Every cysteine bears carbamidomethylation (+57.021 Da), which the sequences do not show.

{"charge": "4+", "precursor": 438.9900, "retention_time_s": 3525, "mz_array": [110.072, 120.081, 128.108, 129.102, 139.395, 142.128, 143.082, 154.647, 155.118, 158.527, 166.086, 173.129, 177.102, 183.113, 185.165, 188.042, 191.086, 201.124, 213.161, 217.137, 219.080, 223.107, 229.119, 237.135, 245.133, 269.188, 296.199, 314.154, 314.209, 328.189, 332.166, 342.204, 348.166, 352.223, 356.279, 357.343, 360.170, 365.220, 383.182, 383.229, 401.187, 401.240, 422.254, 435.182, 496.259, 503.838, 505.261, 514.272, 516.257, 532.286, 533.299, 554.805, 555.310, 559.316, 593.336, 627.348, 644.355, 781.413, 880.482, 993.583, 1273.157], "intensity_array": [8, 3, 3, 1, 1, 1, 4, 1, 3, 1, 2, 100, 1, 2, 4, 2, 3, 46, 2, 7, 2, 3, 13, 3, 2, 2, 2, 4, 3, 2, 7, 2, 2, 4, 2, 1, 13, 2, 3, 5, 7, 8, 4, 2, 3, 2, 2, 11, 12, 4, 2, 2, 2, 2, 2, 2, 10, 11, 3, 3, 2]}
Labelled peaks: 166.09 (y1 +F); 223.11 (y2 +G); 360.17 (y3 +H); 516.26 (y5 +GV); 644.36 (y6 +K); 781.41 (y7 +H); 880.48 (y8 +V); 505.26 (y9(2+) +E); 554.81 (y10(2+) +V); 201.12 (b2 +SL); 314.21 (b3 +L); 401.24 (b4 +S); 532.29 (b5 +M); 555.31 (b10(2+)); 496.26 (y9-18(2+)); 183.11 (b2-18); 296.20 (b3-18); 383.23 (b4-18); 514.27 (b5-18); 627.35 (b6-18); 173.13 (a2); 185.17 (int(LV-28)); 191.09 (int(SM-28)); 213.16 (int(LV)); 217.14 (int(ML-28)); 219.08 (int(SM)); 229.12 (int(VE)); 237.14 (int(VH)); 245.13 (int(ML)); 314.15 (int(LSM-18)); 328.19 (int(VEV)); 332.17 (int(LSM)); 342.20 (int(LVE)); 422.25 (int(VHKG)); 110.07 (immonium H); 120.08 (immonium F)
Sequence: SLLSMLVEVHKGVHGF (confidence 0.90)
Mods: none
Theoretical neutral mass: 1751.9393 Da
Backbone bonds with an ion: 13 of 15
Neutral mass: 1751.931 Da

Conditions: Sample from Homo sapiens. MS/MS fragmentation: HCD.